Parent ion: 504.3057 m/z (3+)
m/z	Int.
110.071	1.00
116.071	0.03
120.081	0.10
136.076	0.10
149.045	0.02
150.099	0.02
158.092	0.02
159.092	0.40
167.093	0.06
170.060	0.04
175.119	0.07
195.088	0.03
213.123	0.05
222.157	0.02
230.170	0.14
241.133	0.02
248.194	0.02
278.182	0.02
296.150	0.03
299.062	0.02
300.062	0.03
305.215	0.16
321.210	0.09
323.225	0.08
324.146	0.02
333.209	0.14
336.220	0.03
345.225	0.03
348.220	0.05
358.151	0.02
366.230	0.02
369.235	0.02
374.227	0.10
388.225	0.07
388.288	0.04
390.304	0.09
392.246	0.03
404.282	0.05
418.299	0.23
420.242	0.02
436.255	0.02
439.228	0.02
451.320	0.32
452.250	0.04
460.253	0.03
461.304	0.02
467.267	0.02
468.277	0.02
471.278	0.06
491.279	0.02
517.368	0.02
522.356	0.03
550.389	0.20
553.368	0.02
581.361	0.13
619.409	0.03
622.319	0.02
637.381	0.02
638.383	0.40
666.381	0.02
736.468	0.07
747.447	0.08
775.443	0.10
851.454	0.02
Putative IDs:
1. (tmtpro)-LYGHWVK(tmtpro) (0.80)
2. (tmtpro)-IYGHWVK(tmtpro) (0.15)
The sequence fits with Ile and with Leu.
Measured neutral mass: 1509.895 Da
Fragment assignments (best match): 451.320 (y1); 550.389 (y2); 736.468 (y3); 418.299 (b1); 581.361 (b2); 638.383 (b3); 775.443 (b4); 388.225 (b4 2+); 390.304 (a1); 553.368 (a2); 747.447 (a4); 167.093 (internal GH-CO); 195.088 (internal GH); 296.150 (internal HW-CO); 324.146 (internal HW); 358.151 (internal YGH); 110.071 (immonium H); 136.076 (immonium Y); 159.092 (immonium W); 305.215 (cleaved tag)

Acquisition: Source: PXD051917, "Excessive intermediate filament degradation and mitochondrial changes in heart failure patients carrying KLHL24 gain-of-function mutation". Source organism: Homo sapiens. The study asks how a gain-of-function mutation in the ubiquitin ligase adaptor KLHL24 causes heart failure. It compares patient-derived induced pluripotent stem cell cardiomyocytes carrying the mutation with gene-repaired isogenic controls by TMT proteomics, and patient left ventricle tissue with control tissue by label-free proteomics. The proteins had been digested by trypsin. Note that the data were acquired on Orbitrap Exploris 480 with HCD fragmentation.